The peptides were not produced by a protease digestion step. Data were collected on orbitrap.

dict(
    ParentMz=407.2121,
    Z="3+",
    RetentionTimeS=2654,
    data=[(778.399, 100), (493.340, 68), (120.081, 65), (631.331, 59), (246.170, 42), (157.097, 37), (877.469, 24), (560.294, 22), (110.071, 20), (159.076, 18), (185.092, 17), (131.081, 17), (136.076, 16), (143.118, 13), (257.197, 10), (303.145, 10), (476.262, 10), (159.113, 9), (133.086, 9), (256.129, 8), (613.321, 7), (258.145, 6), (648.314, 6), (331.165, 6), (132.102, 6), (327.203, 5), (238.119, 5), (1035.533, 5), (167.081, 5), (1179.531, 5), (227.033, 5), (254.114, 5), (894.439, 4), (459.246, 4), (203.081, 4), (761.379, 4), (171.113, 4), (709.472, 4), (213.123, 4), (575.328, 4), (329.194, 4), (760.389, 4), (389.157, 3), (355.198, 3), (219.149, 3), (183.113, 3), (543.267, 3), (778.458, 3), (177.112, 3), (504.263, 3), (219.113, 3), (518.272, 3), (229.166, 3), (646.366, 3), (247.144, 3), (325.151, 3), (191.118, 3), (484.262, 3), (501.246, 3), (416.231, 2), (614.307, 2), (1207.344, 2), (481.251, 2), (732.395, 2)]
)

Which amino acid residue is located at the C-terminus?
Phenylalanine, i.e. F.

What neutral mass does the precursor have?
1218.614 Da, where the mass equals 3 times (m/z − 1.00728).

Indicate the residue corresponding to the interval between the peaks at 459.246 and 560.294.
Gap 101.048: threonine (T), residue mass 101.048.

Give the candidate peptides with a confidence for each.
SPSAVFATRHF, 99%

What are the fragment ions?
imm(H)	110.071
imm(F)	120.081
SA-28 internal	131.081
AV-28 internal	143.118
a2	157.097
SA internal	159.076
b2-18	167.081
AV internal	171.113
b2	185.092
FA-28 internal	191.118
FA internal	219.113
VF-28 internal	219.149
PSA-18 internal	238.119
VF internal	247.144
b3-18	254.114
PSA internal	256.129
SAV internal	258.145
y2	303.145
b4-18	325.151
ATR internal	329.194
PSAV internal	355.198
y3	459.246
FATR internal	476.262
y9^2	518.272
y4-17	543.267
y4	560.294
y5-18	613.321
y5-17	614.307
y5	631.331
y6-18	760.389
b8	761.379
y6	778.399
y7	877.469
y9	1035.533